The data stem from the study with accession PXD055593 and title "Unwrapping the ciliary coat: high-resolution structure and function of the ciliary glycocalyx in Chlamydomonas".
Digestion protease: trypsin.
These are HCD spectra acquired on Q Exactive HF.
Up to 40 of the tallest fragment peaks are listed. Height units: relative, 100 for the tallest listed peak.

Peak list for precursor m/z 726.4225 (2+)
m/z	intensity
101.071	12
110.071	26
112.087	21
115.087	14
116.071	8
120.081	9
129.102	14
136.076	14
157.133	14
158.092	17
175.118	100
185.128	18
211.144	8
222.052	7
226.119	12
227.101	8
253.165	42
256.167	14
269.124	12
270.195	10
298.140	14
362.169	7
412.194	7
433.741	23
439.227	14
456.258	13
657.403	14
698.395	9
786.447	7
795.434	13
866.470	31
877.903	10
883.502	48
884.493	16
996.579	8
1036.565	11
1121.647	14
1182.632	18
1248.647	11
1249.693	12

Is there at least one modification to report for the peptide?
No.

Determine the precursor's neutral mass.
1450.830 Da. Working: subtract the proton mass 1.00728 from the m/z, then multiply by 2.

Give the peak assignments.
mz,ion
175.118,y1 +R
657.403,y6
786.447,y7 +E
883.502,y8 +P
996.579,y9 +L
1182.632,y11 +GE
270.195,b2 +LR
456.258,b4 +GE
795.434,b7 +LPE
866.470,b8 +A
433.741,b8^2
1036.565,b10 +VA
158.092,y1-17
253.165,b2-17
439.227,b4-17
157.133,internal AL-28
185.128,internal AL
211.144,internal LP
227.101,internal PE
298.140,internal PEA
101.071,immonium Q
112.087,immonium R-17

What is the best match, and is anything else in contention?
LRGELPEAVALQR
Conf.: 0.99
Also possible: none

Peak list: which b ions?
b2, b4, b7, b8 and b10.

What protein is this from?
Uncharacterized protein (CHLRE_06g268800v5, A0A2K3DN83), residues 918 to 930; it is shared, with other genes numbering 1.

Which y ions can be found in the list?
y1, y6, y7, y8, y9 and y11.

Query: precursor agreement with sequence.
The calculated value is m/z 726.4201, and the resulting error is +3.3 ppm.